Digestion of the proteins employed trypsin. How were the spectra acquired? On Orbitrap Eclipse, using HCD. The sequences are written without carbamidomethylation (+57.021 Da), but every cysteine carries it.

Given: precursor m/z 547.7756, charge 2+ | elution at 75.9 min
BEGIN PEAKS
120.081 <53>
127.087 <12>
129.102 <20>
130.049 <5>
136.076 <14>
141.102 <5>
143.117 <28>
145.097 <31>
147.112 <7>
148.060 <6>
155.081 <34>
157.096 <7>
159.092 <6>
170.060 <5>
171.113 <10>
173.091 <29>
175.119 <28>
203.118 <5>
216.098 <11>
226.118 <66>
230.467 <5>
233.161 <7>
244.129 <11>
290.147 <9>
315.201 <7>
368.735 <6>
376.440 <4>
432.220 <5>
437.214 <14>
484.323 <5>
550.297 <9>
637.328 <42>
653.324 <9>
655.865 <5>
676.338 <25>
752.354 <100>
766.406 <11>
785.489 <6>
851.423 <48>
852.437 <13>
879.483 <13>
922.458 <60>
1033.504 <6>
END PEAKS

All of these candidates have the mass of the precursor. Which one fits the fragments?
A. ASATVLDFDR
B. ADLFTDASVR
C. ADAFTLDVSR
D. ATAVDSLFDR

ATAVDSLFDR (D). Matched b and y ions per candidate: 3 for A, 1 for B, 1 for C and 10 for D.

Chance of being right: 99%
Peaks accounted for: {"imm. F": 120.081, "internal AV-CO": 143.117, "a2": 145.097, "b2-H2O": 155.081, "internal AV": 171.113, "b2": 173.091, "y1": 175.119, "b3-H2O": 226.118, "b3": 244.129, "y2": 290.147, "y3": 437.214, "y4": 550.297, "y5": 637.328, "y6": 752.354, "y7": 851.423, "y8": 922.458}